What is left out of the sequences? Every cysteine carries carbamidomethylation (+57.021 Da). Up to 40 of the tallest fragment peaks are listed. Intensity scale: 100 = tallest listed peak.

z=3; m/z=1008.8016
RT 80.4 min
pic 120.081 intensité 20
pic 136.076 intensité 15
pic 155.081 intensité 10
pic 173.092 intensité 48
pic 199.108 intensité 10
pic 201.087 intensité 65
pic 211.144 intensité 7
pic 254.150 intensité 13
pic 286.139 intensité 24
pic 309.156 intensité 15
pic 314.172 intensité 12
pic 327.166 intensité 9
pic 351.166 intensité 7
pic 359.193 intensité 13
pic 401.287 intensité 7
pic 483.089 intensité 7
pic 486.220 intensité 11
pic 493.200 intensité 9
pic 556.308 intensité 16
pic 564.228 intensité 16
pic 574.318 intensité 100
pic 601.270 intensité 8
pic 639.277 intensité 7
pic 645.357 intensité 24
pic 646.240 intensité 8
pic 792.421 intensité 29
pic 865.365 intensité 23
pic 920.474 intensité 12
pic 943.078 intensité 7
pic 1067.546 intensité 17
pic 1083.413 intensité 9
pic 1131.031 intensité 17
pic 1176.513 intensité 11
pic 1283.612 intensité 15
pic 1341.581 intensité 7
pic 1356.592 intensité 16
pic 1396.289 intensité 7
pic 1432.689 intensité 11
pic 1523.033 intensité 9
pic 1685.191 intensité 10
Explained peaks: 120.081 [Imm-F], 136.076 [Imm-Y], 173.092 [a2], 199.108 [internal PT], 201.087 [b2], 286.139 [internal LGD], 309.156 [internal PTQ-H2O], 314.172 [b3], 327.166 [internal PTQ], 359.193 [y3-NH3], 486.220 [b5], 493.200 [internal PEEH], 556.308 [y5-H2O], 574.318 [y5], 645.357 [y6], 792.421 [y7], 920.474 [y8], 1067.546 [y9], 1131.031 [y20²⁺], 1283.612 [y11]
ID: AELGDYDPEEHGSIDLSEFQFAPTQTK
Confidence: good, 90%
Could also be: none close
Elemental formula: C133H194N32O49; Calculated mass: 3023.3672 Da; Backbone bonds with an ion: 10 of 26; From protein: Band 4.1-like protein 2 (EPB41L2, O43491); Organism: Homo sapiens; Order taken from the database: A1-E2, G4-D5, Y6-D7, P8-L16, S17-E18, P23-K27

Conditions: Taxonomy: Homo sapiens. Recorded for this sample: clinical group: histologically normal; time: adult; material: gallbladder; extract: basic reversed-phase peptide fractionation; method: basic reversed-phase fractionation, LTQ Orbitrap Elite; fraction: 09. Tandem mass spectra were obtained by HCD.